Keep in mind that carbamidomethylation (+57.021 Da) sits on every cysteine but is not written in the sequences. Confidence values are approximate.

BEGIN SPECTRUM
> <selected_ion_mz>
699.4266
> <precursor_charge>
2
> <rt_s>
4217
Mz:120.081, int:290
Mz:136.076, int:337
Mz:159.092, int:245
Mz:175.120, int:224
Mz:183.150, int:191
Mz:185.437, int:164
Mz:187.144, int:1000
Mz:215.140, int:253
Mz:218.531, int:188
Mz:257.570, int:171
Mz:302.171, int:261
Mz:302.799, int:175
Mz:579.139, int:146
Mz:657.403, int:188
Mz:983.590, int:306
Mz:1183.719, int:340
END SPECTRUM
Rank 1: TISLGGLVQAGLLR [90%]
Mods: none
Elemental formula: C62H112N18O18
Monoisotopic mass: 1396.8402 Da
Error: -1.1 ppm
Share of listed intensity explained: 57%
Cleavages seen: 5 of 13
Source protein: Hemagluttinin family protein (PROFUN_03654, A0A2P6NSI4)
Protein positions: 565-578
Taxon: Planoprotostelium fungivorum
Neutral mass: 1396.839 Da
Ion assignments:
mz,ion
175.120,y1
187.144,a2
215.140,b2
302.171,b3
657.403,y6
983.590,y10
1183.719,y12

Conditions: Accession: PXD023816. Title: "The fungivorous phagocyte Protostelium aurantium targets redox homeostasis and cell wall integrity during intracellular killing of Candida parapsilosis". Organisms in this study: Lodderomyces parapsilosis and Planoprotostelium fungivorum. Enzymatic digestion was performed using trypsin. Acquired on Q Exactive HF.